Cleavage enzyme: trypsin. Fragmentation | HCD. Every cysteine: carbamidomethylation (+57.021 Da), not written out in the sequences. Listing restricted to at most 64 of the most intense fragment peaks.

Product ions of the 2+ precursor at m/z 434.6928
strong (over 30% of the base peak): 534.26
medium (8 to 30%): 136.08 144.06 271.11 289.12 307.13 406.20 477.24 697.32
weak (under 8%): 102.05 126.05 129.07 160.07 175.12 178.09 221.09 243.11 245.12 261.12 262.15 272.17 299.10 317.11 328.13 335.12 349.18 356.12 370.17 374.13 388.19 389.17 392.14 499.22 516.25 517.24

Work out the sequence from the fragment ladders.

The precursor ion at m/z 434.6928 carries charge 2+, so its neutral mass is 867.371 Da.

y series from the C-terminal end, starting value H2O + H+ (19.018):
y1 175.12: +156.10 = R
y2 262.15: +87.03 = S
y3 349.18: +87.03 = S
y4 406.20: +57.02 = G
y5 477.24: +71.04 = A
y6 534.26: +57.02 = G
y7 697.32: +163.06 = Y
MH+ exceeds the last y ion by 171.06, corresponding to a gap consistent with G + N

b ladder, starting at 1.007 for a proton, read from the N-terminus:
b? 335.12: +334.11 = a gap, not read here
b? 392.14: +57.02 = G

Together the steps give {171.06}YGAGSSR, with each open stretch written as its mass.

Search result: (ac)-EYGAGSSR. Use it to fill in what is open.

Gap 171.06 -> (ac)-E (171.053)
Calculated mass 867.372 Da; observed 867.371 Da.

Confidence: near certain
Explained peaks: imm E = 102.05, GA internal = 129.07, imm Y = 136.08, a1 = 144.06, y1 = 175.12, YG internal = 221.09, y2-NH3 = 245.12, y2 = 262.15, a2 = 307.13, b2-H2O = 317.11, b2 = 335.12, y3 = 349.18, b3-H2O = 374.13, y4-H2O = 388.19, y4-NH3 = 389.17, b3 = 392.14, y4 = 406.20, y5 = 477.24, y6-H2O = 516.25, y6-NH3 = 517.24, y6 = 534.26, y7 = 697.32